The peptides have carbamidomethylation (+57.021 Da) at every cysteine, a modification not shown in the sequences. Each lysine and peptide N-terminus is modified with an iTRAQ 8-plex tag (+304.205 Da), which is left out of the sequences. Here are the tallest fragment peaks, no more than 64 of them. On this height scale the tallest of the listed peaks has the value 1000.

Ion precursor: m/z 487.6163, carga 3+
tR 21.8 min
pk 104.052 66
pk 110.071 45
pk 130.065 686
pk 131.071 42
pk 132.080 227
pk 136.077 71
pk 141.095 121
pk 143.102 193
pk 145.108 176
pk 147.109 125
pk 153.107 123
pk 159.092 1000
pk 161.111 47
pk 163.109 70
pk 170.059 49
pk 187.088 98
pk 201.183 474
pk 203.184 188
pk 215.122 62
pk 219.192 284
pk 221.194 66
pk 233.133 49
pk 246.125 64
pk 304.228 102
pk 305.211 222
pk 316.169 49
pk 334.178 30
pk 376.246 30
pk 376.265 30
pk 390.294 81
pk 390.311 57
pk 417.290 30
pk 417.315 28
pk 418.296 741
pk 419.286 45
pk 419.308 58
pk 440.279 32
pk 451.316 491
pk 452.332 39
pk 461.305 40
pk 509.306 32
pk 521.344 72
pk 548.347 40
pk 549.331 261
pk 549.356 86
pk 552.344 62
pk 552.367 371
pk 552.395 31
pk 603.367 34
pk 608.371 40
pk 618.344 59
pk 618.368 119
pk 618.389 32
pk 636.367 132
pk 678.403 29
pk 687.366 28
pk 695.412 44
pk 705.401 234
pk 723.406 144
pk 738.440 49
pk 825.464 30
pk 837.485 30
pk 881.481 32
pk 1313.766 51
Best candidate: LMSSWTK
ID confidence: 99%
PTMs: only the fixed ones
Formula: C52[13C]14H109N15[15N]2O17S
Intensity explained: 48%
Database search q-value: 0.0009
Measured neutral mass: 1459.827 Da
Order not shown by the fragments: none
Peak assignments: y1 at 451.32, y2 at 552.37, y3 at 738.44, y4 at 825.46, b1 at 418.30, b2 at 549.33, b3 at 636.37, b4 at 723.41, b3-H2O at 618.37, b4-H2O at 705.40, a1 at 390.29, a2 at 521.34, a3 at 608.37, imm(M) at 104.05, imm(W) at 159.09, cleaved tag at 305.21

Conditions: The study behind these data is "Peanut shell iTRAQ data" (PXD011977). Sample: Arachis hypogaea. Conditions of this sample: run type: fraction series; material: shell; extract: high-pH reversed-phase peptide fraction; itraq channels: mixed treatment conditions. Proteins were proteolysed with trypsin. Acquisition was done on TripleTOF 5600.